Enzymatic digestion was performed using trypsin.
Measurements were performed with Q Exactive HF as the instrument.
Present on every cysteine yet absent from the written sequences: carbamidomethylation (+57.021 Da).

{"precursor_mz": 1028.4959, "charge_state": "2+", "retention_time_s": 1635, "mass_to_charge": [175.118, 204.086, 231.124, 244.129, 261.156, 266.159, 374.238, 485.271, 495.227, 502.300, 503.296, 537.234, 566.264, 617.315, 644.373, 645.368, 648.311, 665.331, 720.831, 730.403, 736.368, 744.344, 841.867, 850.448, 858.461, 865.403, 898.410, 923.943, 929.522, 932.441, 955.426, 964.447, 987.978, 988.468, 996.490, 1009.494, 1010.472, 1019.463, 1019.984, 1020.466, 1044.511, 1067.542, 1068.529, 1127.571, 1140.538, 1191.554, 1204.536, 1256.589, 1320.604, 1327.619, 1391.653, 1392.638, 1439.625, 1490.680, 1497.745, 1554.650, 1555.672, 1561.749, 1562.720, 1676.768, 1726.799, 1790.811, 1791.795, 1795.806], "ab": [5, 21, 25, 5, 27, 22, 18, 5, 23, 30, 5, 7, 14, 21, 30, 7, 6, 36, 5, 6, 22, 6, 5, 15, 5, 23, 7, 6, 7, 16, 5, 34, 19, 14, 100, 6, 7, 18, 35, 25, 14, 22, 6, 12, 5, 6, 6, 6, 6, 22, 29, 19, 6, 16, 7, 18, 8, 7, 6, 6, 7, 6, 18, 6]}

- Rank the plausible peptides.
  KHNDAVAEM(+15.99)GEQIDQLNK
ID confidence: secure
Lower-ranked matches: nothing close

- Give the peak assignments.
  y2-17 at 244.129, y2 at 261.156, b2 at 266.159, y3 at 374.238, y4-17 at 485.271, b4 at 495.227, y4 at 502.300, b5 at 566.264, y5 at 617.315, b6-17 at 648.311, b6 at 665.331, y6 at 730.403, b7 at 736.368, b15^2+ at 841.867, y7 at 858.461, b8 at 865.403, b16^2+ at 898.410, y17-64^2+ at 932.441, b17^2+ at 955.426, y17^2+ at 964.447, precursor-64^2+ at 996.490, precursor-18^2+ at 1019.463, precursor-17^2+ at 1019.984, y9 at 1044.511, y10 at 1191.554, y11 at 1320.604, y12 at 1391.653, b13 at 1439.625, y13 at 1490.680, y14-64 at 1497.745, b14 at 1554.650, y14 at 1561.749, y15 at 1676.768, y16 at 1790.811, b16 at 1795.806

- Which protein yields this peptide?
  Myosin heavy chain, muscle (A0A7M7PYU5), residues 1254 to 1271; number of other genes with the same peptide: 29.